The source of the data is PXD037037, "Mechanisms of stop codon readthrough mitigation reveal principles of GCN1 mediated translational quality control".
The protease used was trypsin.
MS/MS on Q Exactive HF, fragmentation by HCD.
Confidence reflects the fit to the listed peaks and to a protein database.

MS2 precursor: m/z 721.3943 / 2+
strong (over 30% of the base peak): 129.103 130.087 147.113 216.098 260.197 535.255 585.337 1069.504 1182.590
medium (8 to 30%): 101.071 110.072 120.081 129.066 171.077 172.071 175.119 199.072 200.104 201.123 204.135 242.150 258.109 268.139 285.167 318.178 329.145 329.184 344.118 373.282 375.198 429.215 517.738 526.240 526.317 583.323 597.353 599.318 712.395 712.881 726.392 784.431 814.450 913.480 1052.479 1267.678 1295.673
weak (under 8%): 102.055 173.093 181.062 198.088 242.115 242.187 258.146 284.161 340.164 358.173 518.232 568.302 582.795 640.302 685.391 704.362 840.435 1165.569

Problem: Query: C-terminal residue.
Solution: K (lysine).

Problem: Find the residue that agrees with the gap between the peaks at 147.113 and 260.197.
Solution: The distance between the peaks is 113.084, which fits the residue mass of leucine or isoleucine (L/I), 113.084.

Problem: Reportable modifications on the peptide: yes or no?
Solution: No modifications to list.

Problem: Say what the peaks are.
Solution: a1 = 101.071 | imm(E) = 102.055 | y1-H2O = 129.103 | y1-NH3 = 130.087 | y1 = 147.113 | internal QA = 200.104 | internal LQ = 242.150 | y2-H2O = 242.187 | y2 = 260.197 | b2-NH3 = 268.139 | b2 = 285.167 | internal QAE = 329.145 | internal NND = 344.118 | y3 = 373.282 | b9++ = 535.255 | b10-H2O++ = 582.795 | b5 = 597.353 | parent-H2O++ = 712.395 | parent-NH3++ = 712.881 | b6 = 726.392 | b7 = 840.435 | b9-NH3 = 1052.479 | b9 = 1069.504 | b10-NH3 = 1165.569 | b10 = 1182.590 | a11 = 1267.678 | b11 = 1295.673

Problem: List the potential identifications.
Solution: QRLQAENNDLLK (confident)

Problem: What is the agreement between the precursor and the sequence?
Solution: Compared with the calculated m/z (721.3915), the error amounts to +3.9 ppm.